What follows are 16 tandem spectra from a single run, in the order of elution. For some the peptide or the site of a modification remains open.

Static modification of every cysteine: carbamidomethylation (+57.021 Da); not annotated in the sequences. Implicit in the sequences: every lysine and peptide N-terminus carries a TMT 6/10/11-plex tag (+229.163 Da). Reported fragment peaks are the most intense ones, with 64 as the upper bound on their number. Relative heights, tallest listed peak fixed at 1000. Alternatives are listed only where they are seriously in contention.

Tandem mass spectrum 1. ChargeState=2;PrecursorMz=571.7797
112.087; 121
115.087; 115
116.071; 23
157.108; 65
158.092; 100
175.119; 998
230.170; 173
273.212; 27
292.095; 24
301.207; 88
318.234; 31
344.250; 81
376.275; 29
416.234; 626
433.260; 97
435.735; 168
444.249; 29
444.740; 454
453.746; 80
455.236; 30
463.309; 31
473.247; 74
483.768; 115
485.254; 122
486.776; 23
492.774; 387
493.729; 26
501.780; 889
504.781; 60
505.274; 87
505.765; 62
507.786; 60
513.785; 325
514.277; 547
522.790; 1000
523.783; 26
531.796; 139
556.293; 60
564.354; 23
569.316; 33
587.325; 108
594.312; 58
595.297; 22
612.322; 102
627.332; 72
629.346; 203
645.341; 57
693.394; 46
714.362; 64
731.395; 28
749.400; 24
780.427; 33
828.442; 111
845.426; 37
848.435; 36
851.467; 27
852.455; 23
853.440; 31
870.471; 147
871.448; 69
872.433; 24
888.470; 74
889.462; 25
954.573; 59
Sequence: ADSAAS[Phospho]RR (0.45); alternatively ADS[Phospho]AASRR (0.35)
The site of the modification is ambiguous.
Neutral mass: 1141.545 Da
Ion assignments, taking the likeliest candidate:
112.087; 121 "Imm-R-NH3"
115.087; 115 "?"
116.071; 23 "?"
157.108; 65 "y1-H2O+"
158.092; 100 "y1-NH3+"
175.119; 998 "y1+"
230.170; 173 "tag ion"
273.212; 27 "a1+"
292.095; 24 "?"
301.207; 88 "b1+"
318.234; 31 "?"
344.250; 81 "?"
376.275; 29 "?"
416.234; 626 "b2+"
433.260; 97 "?"
435.735; 168 "b7-H3PO4++"
444.249; 29 "?"
444.740; 454 "?"
453.746; 80 "?"
455.236; 30 "?"
463.309; 31 "?"
473.247; 74 "?"
483.768; 115 "?"
485.254; 122 "b3-H2O+"
486.776; 23 "?"
492.774; 387 "?"
493.729; 26 "?"
501.780; 889 "?"
504.781; 60 "?"
505.274; 87 "?"
505.765; 62 "?"
507.786; 60 "?"
513.785; 325 "?"
514.277; 547 "?"
522.790; 1000 "parent-H3PO4++"
523.783; 26 "?"
531.796; 139 "?"
556.293; 60 "b4-H2O+"
564.354; 23 "?"
569.316; 33 "?"
587.325; 108 "?"
594.312; 58 "?"
595.297; 22 "?"
612.322; 102 "?"
627.332; 72 "b5-H2O+"
629.346; 203 "y6-H3PO4+"
645.341; 57 "b5+"
693.394; 46 "?"
714.362; 64 "b6-H3PO4+"
731.395; 28 "?"
749.400; 24 "?"
780.427; 33 "?"
828.442; 111 "?"
845.426; 37 "?"
848.435; 36 "?"
851.467; 27 "?"
852.455; 23 "?"
853.440; 31 "?"
870.471; 147 "b7-H3PO4+"
871.448; 69 "?"
872.433; 24 "?"
888.470; 74 "?"
889.462; 25 "?"
954.573; 59 "?"

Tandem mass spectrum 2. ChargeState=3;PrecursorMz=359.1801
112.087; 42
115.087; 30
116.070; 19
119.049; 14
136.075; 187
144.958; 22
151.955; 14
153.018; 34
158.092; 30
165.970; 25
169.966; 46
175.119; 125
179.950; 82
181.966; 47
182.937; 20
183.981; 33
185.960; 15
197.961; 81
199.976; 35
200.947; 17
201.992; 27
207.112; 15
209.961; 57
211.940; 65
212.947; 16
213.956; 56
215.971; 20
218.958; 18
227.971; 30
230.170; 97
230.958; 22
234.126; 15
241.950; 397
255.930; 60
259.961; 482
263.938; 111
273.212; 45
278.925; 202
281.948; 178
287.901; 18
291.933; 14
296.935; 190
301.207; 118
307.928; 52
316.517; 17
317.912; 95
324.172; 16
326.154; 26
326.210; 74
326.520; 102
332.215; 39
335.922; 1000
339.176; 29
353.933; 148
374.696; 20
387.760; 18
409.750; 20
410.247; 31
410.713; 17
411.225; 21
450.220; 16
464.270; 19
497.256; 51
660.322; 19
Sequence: none found
Neutral mass: 1074.518 Da

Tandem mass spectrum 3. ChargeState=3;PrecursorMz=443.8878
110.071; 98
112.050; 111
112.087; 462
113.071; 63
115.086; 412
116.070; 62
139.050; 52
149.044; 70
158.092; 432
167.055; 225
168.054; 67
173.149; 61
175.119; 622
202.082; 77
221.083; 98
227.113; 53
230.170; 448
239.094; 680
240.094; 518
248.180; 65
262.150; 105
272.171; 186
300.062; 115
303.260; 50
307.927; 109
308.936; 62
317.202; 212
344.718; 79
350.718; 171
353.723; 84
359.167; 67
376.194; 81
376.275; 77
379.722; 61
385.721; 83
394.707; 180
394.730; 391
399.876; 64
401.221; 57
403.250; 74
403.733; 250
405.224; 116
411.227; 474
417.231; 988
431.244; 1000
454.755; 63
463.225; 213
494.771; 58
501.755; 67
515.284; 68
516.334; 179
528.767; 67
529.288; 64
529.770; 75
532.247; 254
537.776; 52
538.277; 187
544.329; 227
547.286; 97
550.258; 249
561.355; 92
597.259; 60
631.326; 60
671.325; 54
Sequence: SNLRS[Phospho]SNSR (0.90); alternatively SNLRSS[Phospho]NSR (0.05)
The site of the modification is ambiguous.
Modifications: phosphorylation on S5; Chemical formula: C46[13C]4H90N18[15N]O21P; Mass error: +1.1 ppm; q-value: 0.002; Protein: Kinesin motor domain-containing protein (CHLRE_13g586500v5, A0A2K3D0S0); Position in protein: 602-610; Neutral mass: 1328.642 Da
Ion assignments, taking the likeliest candidate:
110.071; 98 "?"
112.050; 111 "?"
112.087; 462 "Imm-R-NH3"
113.071; 63 "?"
115.086; 412 "?"
116.070; 62 "?"
139.050; 52 "?"
149.044; 70 "?"
158.092; 432 "y1-NH3+"
167.055; 225 "?"
168.054; 67 "?"
173.149; 61 "?"
175.119; 622 "y1+"
202.082; 77 "?"
221.083; 98 "?"
227.113; 53 "?"
230.170; 448 "tag ion"
239.094; 680 "?"
240.094; 518 "?"
248.180; 65 "?"
262.150; 105 "y2+"
272.171; 186 "?"
300.062; 115 "?"
303.260; 50 "?"
307.927; 109 "?"
308.936; 62 "?"
317.202; 212 "b1+"
344.718; 79 "?"
350.718; 171 "b4++"
353.723; 84 "?"
359.167; 67 "y3-NH3+"
376.194; 81 "y3+"
376.275; 77 "?"
379.722; 61 "?"
385.721; 83 "?"
394.707; 180 "?"
394.730; 391 "?"
399.876; 64 "?"
401.221; 57 "y7-H3PO4++"
403.250; 74 "a2+"
403.733; 250 "?"
405.224; 116 "?"
411.227; 474 "parent-H3PO4+++"
417.231; 988 "?"
431.244; 1000 "b2+"
454.755; 63 "?"
463.225; 213 "y4+"
494.771; 58 "?"
501.755; 67 "?"
515.284; 68 "?"
516.334; 179 "a3+"
528.767; 67 "?"
529.288; 64 "?"
529.770; 75 "?"
532.247; 254 "y5-H3PO4+"
537.776; 52 "?"
538.277; 187 "?"
544.329; 227 "b3+"
547.286; 97 "?"
550.258; 249 "?"
561.355; 92 "?"
597.259; 60 "?"
631.326; 60 "?"
671.325; 54 "?"

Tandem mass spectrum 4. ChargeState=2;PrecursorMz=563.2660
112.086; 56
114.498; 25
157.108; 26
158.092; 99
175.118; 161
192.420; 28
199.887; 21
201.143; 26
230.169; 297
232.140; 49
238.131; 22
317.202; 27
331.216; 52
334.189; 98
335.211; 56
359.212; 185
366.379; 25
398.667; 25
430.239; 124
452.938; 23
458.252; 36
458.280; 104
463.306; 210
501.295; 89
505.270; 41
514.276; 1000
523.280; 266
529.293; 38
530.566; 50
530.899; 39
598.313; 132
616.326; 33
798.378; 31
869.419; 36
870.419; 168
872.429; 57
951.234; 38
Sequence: none found
Neutral mass: 1124.517 Da

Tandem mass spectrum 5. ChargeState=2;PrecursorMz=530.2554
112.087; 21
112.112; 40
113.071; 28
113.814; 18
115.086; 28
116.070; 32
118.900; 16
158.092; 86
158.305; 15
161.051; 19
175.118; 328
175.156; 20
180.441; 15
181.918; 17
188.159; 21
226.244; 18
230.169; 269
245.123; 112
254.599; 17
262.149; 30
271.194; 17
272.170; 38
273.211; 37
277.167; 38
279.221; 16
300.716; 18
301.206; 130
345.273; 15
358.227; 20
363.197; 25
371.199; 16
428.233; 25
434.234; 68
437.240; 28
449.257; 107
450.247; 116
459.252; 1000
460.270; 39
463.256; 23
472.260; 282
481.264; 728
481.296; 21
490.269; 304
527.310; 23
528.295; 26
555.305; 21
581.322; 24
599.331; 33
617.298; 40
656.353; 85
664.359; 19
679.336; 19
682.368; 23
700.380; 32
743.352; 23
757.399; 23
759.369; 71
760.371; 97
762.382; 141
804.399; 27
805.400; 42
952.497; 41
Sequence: AGTS[Phospho]ATSR (0.60); alternatively AGT[Phospho]SATSR (0.30)
The site of the modification is ambiguous.
Protein: Uncharacterized protein (CHLRE_03g185150v5, A8IRJ4); Position in protein: 154-161; Neutral mass: 1058.496 Da
Ion assignments, taking the likeliest candidate:
112.087; 21 "Imm-R-NH3"
112.112; 40 "?"
113.071; 28 "?"
113.814; 18 "?"
115.086; 28 "?"
116.070; 32 "?"
118.900; 16 "?"
158.092; 86 "y1-NH3+"
158.305; 15 "?"
161.051; 19 "?"
175.118; 328 "y1+"
175.156; 20 "?"
180.441; 15 "?"
181.918; 17 "?"
188.159; 21 "?"
226.244; 18 "?"
230.169; 269 "tag ion"
245.123; 112 "y2-NH3+"
254.599; 17 "?"
262.149; 30 "y2+"
271.194; 17 "?"
272.170; 38 "?"
273.211; 37 "a1+"
277.167; 38 "?"
279.221; 16 "?"
300.716; 18 "?"
301.206; 130 "b1+"
345.273; 15 "?"
358.227; 20 "b2+"
363.197; 25 "y3+"
371.199; 16 "?"
428.233; 25 "?"
434.234; 68 "y4+"
437.240; 28 "?"
449.257; 107 "?"
450.247; 116 "?"
459.252; 1000 "?"
460.270; 39 "?"
463.256; 23 "?"
472.260; 282 "?"
481.264; 728 "parent-H3PO4++"
481.296; 21 "?"
490.269; 304 "?"
527.310; 23 "?"
528.295; 26 "b4-H3PO4+"
555.305; 21 "?"
581.322; 24 "?"
599.331; 33 "b5-H3PO4+"
617.298; 40 "?"
656.353; 85 "?"
664.359; 19 "?"
679.336; 19 "?"
682.368; 23 "?"
700.380; 32 "b6-H3PO4+"
743.352; 23 "?"
757.399; 23 "?"
759.369; 71 "?"
760.371; 97 "?"
762.382; 141 "?"
804.399; 27 "?"
805.400; 42 "?"
952.497; 41 "?"

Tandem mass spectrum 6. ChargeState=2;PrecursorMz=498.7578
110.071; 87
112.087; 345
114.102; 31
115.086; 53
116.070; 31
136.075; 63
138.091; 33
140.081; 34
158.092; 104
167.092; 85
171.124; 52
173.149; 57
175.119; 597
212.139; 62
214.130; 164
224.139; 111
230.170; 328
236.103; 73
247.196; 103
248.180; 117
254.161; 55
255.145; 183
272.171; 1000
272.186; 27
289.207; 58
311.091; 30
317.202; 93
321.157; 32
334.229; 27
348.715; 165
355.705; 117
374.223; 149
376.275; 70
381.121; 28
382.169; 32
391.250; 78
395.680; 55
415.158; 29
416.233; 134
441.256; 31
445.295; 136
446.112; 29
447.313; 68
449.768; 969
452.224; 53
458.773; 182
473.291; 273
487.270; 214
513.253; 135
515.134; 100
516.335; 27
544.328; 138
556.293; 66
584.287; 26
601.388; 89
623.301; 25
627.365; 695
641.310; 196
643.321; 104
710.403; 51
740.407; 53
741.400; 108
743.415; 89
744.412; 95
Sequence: SGVAT[Phospho]PR (0.85)
Modifications: phosphorylation on T5; Chemical formula: C36[13C]4H71N11[15N]O15P; Mass error: +0.6 ppm; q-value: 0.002; Protein: C-type lectin domain-containing protein (CHLRE_06g309951v5, A0A2K3DRP3); Position in protein: 6953-6959; Neutral mass: 995.501 Da
Ion assignments:
110.071; 87 "?"
112.087; 345 "Imm-R-NH3"
114.102; 31 "?"
115.086; 53 "?"
116.070; 31 "?"
136.075; 63 "?"
138.091; 33 "?"
140.081; 34 "?"
158.092; 104 "y1-NH3+"
167.092; 85 "?"
171.124; 52 "?"
173.149; 57 "?"
175.119; 597 "y1+"
212.139; 62 "?"
214.130; 164 "?"
224.139; 111 "?"
230.170; 328 "tag ion"
236.103; 73 "?"
247.196; 103 "?"
248.180; 117 "?"
254.161; 55 "y2-H2O+"
255.145; 183 "y2-NH3+"
272.171; 1000 "y2+"
272.186; 27 "?"
289.207; 58 "a1+"
311.091; 30 "?"
317.202; 93 "b1+"
321.157; 32 "?"
334.229; 27 "?"
348.715; 165 "?"
355.705; 117 "?"
374.223; 149 "b2+"
376.275; 70 "?"
381.121; 28 "?"
382.169; 32 "?"
391.250; 78 "?"
395.680; 55 "?"
415.158; 29 "?"
416.233; 134 "?"
441.256; 31 "?"
445.295; 136 "a3+"
446.112; 29 "?"
447.313; 68 "?"
449.768; 969 "parent-H3PO4++"
452.224; 53 "?"
458.773; 182 "?"
473.291; 273 "b3+"
487.270; 214 "?"
513.253; 135 "?"
515.134; 100 "?"
516.335; 27 "a4+"
544.328; 138 "b4+"
556.293; 66 "?"
584.287; 26 "?"
601.388; 89 "?"
623.301; 25 "?"
627.365; 695 "b5-H3PO4+"
641.310; 196 "?"
643.321; 104 "?"
710.403; 51 "?"
740.407; 53 "?"
741.400; 108 "?"
743.415; 89 "?"
744.412; 95 "?"

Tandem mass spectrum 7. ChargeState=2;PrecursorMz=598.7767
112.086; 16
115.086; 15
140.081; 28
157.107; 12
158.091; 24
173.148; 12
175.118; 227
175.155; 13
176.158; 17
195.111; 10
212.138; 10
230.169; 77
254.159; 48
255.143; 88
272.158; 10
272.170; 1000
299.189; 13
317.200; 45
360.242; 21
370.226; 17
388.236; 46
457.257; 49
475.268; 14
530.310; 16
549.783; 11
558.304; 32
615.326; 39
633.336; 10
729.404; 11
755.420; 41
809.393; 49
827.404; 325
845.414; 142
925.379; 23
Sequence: SAST[Phospho]GPDPR (0.65); alternatively SAS[Phospho]TGPDPR (0.30)
The site of the modification is ambiguous.
Protein: Uncharacterized protein (CHLRE_14g631650v5, A0A2K3CYS3); Position in protein: 50-58; Neutral mass: 1195.539 Da
Ion assignments, taking the likeliest candidate:
112.086; 16 "Imm-R-NH3"
115.086; 15 "?"
140.081; 28 "?"
157.107; 12 "y1-H2O+"
158.091; 24 "y1-NH3+"
173.148; 12 "?"
175.118; 227 "y1+"
175.155; 13 "?"
176.158; 17 "?"
195.111; 10 "?"
212.138; 10 "?"
230.169; 77 "tag ion"
254.159; 48 "y2-H2O+"
255.143; 88 "y2-NH3+"
272.158; 10 "?"
272.170; 1000 "y2+"
299.189; 13 "?"
317.200; 45 "b1+"
360.242; 21 "a2+"
370.226; 17 "b2-H2O+"
388.236; 46 "b2+"
457.257; 49 "b3-H2O+"
475.268; 14 "b3+"
530.310; 16 "?"
549.783; 11 "parent-H3PO4++"
558.304; 32 "b4-H3PO4+"
615.326; 39 "b5-H3PO4+"
633.336; 10 "?"
729.404; 11 "?"
755.420; 41 "?"
809.393; 49 "?"
827.404; 325 "b7-H3PO4+"
845.414; 142 "?"
925.379; 23 "b7+"

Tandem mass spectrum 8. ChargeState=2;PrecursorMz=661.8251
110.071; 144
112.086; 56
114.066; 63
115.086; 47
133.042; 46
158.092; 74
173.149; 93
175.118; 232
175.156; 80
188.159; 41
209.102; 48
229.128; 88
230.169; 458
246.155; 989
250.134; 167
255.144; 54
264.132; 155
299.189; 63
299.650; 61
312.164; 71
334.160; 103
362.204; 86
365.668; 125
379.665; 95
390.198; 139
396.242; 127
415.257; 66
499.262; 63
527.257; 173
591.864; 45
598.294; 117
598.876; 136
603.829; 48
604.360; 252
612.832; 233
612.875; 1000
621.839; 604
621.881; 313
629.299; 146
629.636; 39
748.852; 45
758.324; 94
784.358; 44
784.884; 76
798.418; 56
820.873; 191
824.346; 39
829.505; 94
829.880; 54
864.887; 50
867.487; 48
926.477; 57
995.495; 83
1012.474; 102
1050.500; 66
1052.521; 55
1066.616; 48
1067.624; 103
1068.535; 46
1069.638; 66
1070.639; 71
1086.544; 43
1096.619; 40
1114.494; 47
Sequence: S[Phospho]GAGGGGAVAGPR (0.80)
Neutral mass: 1321.636 Da
Ion assignments:
110.071; 144 "?"
112.086; 56 "Imm-R-NH3"
114.066; 63 "?"
115.086; 47 "?"
133.042; 46 "?"
158.092; 74 "y1-NH3+"
173.149; 93 "?"
175.118; 232 "y1+"
175.156; 80 "?"
188.159; 41 "?"
209.102; 48 "?"
229.128; 88 "?"
230.169; 458 "tag ion"
246.155; 989 "?"
250.134; 167 "?"
255.144; 54 "y2-NH3+"
264.132; 155 "?"
299.189; 63 "?"
299.650; 61 "?"
312.164; 71 "y3-NH3+"
334.160; 103 "?"
362.204; 86 "?"
365.668; 125 "?"
379.665; 95 "?"
390.198; 139 "?"
396.242; 127 "?"
415.257; 66 "?"
499.262; 63 "?"
527.257; 173 "?"
591.864; 45 "?"
598.294; 117 "?"
598.876; 136 "?"
603.829; 48 "?"
604.360; 252 "?"
612.832; 233 "parent-H3PO4++"
612.875; 1000 "?"
621.839; 604 "?"
621.881; 313 "?"
629.299; 146 "?"
629.636; 39 "?"
748.852; 45 "?"
758.324; 94 "?"
784.358; 44 "?"
784.884; 76 "?"
798.418; 56 "y10+"
820.873; 191 "?"
824.346; 39 "b8+"
829.505; 94 "?"
829.880; 54 "?"
864.887; 50 "?"
867.487; 48 "?"
926.477; 57 "y12+"
995.495; 83 "?"
1012.474; 102 "?"
1050.500; 66 "?"
1052.521; 55 "?"
1066.616; 48 "?"
1067.624; 103 "?"
1068.535; 46 "?"
1069.638; 66 "?"
1070.639; 71 "?"
1086.544; 43 "?"
1096.619; 40 "?"
1114.494; 47 "?"

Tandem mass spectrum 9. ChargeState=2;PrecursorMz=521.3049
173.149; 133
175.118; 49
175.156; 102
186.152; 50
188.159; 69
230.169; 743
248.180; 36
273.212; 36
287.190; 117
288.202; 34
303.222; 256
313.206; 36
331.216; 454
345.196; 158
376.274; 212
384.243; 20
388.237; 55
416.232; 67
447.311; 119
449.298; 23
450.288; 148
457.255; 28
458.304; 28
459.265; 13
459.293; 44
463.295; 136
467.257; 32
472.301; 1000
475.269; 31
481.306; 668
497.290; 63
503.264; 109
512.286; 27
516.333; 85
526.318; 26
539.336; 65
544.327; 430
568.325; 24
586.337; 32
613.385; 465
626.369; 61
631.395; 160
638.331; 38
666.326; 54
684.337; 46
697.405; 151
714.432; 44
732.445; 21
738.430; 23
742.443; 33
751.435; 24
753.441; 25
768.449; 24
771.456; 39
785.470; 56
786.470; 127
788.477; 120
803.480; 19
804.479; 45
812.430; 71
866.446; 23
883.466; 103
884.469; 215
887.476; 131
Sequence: DATPPRR (0.25)
Neutral mass: 1040.595 Da
Ion assignments:
173.149; 133 "?"
175.118; 49 "y1+"
175.156; 102 "?"
186.152; 50 "?"
188.159; 69 "?"
230.169; 743 "tag ion"
248.180; 36 "?"
273.212; 36 "?"
287.190; 117 "?"
288.202; 34 "?"
303.222; 256 "?"
313.206; 36 "y2-H2O+"
331.216; 454 "y2+"
345.196; 158 "b1+"
376.274; 212 "?"
384.243; 20 "?"
388.237; 55 "a2+"
416.232; 67 "b2+"
447.311; 119 "?"
449.298; 23 "?"
450.288; 148 "?"
457.255; 28 "?"
458.304; 28 "?"
459.265; 13 "?"
459.293; 44 "?"
463.295; 136 "?"
467.257; 32 "?"
472.301; 1000 "?"
475.269; 31 "?"
481.306; 668 "?"
497.290; 63 "?"
503.264; 109 "?"
512.286; 27 "?"
516.333; 85 "?"
526.318; 26 "?"
539.336; 65 "?"
544.327; 430 "?"
568.325; 24 "?"
586.337; 32 "?"
613.385; 465 "?"
626.369; 61 "y5+"
631.395; 160 "?"
638.331; 38 "?"
666.326; 54 "?"
684.337; 46 "?"
697.405; 151 "y6+"
714.432; 44 "?"
732.445; 21 "?"
738.430; 23 "?"
742.443; 33 "?"
751.435; 24 "?"
753.441; 25 "?"
768.449; 24 "?"
771.456; 39 "?"
785.470; 56 "?"
786.470; 127 "?"
788.477; 120 "?"
803.480; 19 "?"
804.479; 45 "?"
812.430; 71 "?"
866.446; 23 "?"
883.466; 103 "?"
884.469; 215 "?"
887.476; 131 "?"

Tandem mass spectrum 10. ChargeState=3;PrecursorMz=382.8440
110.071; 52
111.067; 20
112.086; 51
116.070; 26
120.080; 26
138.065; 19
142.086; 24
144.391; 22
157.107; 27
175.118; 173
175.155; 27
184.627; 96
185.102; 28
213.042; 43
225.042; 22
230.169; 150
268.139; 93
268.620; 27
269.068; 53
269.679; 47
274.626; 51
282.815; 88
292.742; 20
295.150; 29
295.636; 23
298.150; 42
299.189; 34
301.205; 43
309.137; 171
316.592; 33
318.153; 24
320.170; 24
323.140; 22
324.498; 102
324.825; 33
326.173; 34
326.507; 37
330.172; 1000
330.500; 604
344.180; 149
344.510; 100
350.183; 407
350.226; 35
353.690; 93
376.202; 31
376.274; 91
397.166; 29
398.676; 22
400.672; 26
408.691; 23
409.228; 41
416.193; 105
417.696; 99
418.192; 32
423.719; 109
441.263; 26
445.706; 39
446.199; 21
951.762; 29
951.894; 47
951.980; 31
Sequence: unidentified
Neutral mass: 1145.510 Da

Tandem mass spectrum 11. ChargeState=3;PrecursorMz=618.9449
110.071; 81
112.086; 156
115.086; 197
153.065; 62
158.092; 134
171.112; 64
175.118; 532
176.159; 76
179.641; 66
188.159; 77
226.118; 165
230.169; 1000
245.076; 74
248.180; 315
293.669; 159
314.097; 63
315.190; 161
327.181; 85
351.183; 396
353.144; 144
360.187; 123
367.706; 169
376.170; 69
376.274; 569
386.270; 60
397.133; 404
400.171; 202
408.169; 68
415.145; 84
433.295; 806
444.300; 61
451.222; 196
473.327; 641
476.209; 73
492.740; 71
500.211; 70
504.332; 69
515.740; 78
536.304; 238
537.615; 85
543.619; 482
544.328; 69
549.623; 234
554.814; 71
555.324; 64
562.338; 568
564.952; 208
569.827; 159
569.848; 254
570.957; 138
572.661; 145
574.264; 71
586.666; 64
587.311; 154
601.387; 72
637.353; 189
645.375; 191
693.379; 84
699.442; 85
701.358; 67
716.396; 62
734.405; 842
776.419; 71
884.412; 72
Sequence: RMS[Phospho]DAEM[Oxidation]M[Oxidation]EGK (0.95)
Modifications: phosphorylation on S3, oxidation on M7 and oxidation on M8; Chemical formula: C65[13C]8H126N17[15N]2O28PS3; Mass error: +0.0 ppm; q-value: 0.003; Protein: Uncharacterized protein (CHLRE_02g084150v5, A0A2K3E0P6); Position in protein: 2179-2189; Neutral mass: 1853.813 Da
Ion assignments:
110.071; 81 "?"
112.086; 156 "Imm-R-NH3"
115.086; 197 "?"
153.065; 62 "?"
158.092; 134 "?"
171.112; 64 "?"
175.118; 532 "?"
176.159; 76 "?"
179.641; 66 "?"
188.159; 77 "?"
226.118; 165 "?"
230.169; 1000 "tag ion"
245.076; 74 "?"
248.180; 315 "?"
293.669; 159 "b3-H3PO4++"
314.097; 63 "?"
315.190; 161 "?"
327.181; 85 "?"
351.183; 396 "b4-H3PO4++"
353.144; 144 "?"
360.187; 123 "?"
367.706; 169 "?"
376.170; 69 "?"
376.274; 569 "y1+"
386.270; 60 "b1+"
397.133; 404 "?"
400.171; 202 "b4++"
408.169; 68 "?"
415.145; 84 "?"
433.295; 806 "y2+"
444.300; 61 "?"
451.222; 196 "b6-H3PO4++"
473.327; 641 "?"
476.209; 73 "?"
492.740; 71 "?"
500.211; 70 "b6++"
504.332; 69 "?"
515.740; 78 "?"
536.304; 238 "?"
537.615; 85 "?"
543.619; 482 "?"
544.328; 69 "y3-H2O+"
549.623; 234 "?"
554.814; 71 "?"
555.324; 64 "?"
562.338; 568 "y3+"
564.952; 208 "?"
569.827; 159 "?"
569.848; 254 "?"
570.957; 138 "?"
572.661; 145 "?"
574.264; 71 "?"
586.666; 64 "?"
587.311; 154 "?"
601.387; 72 "?"
637.353; 189 "?"
645.375; 191 "y4-CH4SO+"
693.379; 84 "?"
699.442; 85 "?"
701.358; 67 "b4-H3PO4+"
716.396; 62 "?"
734.405; 842 "?"
776.419; 71 "?"
884.412; 72 "?"

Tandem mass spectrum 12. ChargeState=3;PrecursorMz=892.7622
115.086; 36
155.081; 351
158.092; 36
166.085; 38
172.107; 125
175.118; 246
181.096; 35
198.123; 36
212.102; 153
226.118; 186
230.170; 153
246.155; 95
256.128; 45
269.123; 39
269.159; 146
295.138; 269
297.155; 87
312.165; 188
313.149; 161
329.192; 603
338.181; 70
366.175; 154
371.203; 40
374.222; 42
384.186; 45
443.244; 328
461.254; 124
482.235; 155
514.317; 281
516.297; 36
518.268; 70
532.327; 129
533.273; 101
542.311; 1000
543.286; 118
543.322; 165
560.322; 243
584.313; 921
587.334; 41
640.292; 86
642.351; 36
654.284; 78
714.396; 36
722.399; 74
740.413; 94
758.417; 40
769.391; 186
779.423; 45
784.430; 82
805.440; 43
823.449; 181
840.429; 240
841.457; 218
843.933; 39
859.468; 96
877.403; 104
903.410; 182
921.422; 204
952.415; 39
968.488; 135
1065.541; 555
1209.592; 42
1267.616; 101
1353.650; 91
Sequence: unknown
Neutral mass: 2675.265 Da

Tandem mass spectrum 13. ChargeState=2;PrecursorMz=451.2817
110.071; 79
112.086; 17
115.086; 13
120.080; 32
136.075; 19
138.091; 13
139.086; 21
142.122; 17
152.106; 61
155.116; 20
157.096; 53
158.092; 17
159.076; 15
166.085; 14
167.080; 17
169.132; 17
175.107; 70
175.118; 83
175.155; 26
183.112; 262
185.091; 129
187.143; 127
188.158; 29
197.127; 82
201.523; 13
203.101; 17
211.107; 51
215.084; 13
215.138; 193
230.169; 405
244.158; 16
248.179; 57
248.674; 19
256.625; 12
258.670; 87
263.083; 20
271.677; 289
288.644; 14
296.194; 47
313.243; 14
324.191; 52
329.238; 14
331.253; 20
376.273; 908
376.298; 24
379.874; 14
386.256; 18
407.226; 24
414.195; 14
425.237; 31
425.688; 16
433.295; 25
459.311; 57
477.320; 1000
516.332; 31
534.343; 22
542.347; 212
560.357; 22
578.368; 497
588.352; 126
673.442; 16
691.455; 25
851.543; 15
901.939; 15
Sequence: none found
Neutral mass: 900.549 Da

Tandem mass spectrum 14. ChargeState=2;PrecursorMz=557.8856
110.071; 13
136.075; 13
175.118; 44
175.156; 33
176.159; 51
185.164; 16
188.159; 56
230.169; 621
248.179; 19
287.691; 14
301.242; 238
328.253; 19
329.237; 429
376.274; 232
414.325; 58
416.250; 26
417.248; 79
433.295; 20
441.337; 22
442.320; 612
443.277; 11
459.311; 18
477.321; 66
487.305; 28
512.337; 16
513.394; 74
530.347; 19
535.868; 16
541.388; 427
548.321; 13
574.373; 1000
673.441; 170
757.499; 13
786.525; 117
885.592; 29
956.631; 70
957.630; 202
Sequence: no reliable match
Neutral mass: 1113.757 Da

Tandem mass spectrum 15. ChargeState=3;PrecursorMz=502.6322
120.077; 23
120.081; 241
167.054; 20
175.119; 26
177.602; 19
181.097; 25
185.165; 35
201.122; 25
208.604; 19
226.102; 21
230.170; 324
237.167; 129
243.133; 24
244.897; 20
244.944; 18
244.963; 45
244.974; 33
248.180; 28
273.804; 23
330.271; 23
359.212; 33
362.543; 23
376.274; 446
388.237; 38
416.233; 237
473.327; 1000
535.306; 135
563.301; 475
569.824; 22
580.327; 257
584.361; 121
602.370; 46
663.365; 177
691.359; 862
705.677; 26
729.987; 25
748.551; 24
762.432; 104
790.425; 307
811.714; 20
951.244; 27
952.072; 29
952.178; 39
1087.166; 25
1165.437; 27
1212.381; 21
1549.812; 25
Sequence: no reliable match
Neutral mass: 1504.875 Da

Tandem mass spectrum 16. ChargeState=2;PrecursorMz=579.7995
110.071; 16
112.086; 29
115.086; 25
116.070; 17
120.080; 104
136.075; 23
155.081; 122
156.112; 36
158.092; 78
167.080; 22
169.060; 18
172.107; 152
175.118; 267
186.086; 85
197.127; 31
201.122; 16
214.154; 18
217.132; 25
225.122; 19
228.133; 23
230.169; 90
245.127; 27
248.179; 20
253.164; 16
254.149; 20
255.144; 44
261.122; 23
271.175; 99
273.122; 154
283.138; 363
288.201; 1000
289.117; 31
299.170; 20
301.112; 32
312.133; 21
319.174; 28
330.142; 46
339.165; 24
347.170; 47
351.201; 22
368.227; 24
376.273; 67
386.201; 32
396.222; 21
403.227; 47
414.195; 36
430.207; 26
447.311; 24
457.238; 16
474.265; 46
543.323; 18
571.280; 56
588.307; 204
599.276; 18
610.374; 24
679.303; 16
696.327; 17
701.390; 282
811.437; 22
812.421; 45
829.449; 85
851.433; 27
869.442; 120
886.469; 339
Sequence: no reliable match
Neutral mass: 1157.584 Da

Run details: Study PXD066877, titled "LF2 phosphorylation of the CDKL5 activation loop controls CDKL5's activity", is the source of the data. Sample species: Chlamydomonas reinhardtii. Sample details: method: TMT 6-plex, Q Exactive Plus. Digestion: trypsin. The spectra were recorded with HCD fragmentation.